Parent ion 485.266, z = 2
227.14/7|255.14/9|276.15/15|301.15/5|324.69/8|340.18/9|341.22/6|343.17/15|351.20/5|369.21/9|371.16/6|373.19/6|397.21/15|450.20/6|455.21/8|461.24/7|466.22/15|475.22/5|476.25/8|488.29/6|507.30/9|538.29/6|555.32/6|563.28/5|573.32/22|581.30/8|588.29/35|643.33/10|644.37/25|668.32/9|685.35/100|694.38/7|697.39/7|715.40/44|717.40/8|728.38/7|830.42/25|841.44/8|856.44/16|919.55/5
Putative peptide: [Delta:H(2)C(2)]-IDAASPLEK (85%)
Monoisotopic mass: 968.5179 Da
Matched intensity: 43%
Ions assigned: 715.40 is y7 | 830.42 is y8 | 644.37 is y6 | 573.32 is y5 | 397.21 is b4 | 276.15 is y2 | 466.22 is b5-H2O | 255.14 is b2 | 369.21 is a4 | 581.30 is b6 | 476.25 is precursor-H2O 2+ | 694.38 is b7 | 697.39 is y7-H2O | 227.14 is a2 | 555.32 is y5-H2O | 563.28 is b6-H2O

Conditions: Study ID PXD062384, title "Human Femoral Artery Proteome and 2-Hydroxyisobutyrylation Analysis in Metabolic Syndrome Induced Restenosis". The material is from Homo sapiens. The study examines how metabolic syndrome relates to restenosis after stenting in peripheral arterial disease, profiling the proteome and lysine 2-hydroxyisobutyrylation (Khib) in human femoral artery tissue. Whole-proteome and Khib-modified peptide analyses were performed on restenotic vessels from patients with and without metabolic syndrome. Enzyme: trypsin. The data come from timsTOF Pro. Multiply charged fragments may be listed at their singly charged m/z, since the data were charge-deconvoluted.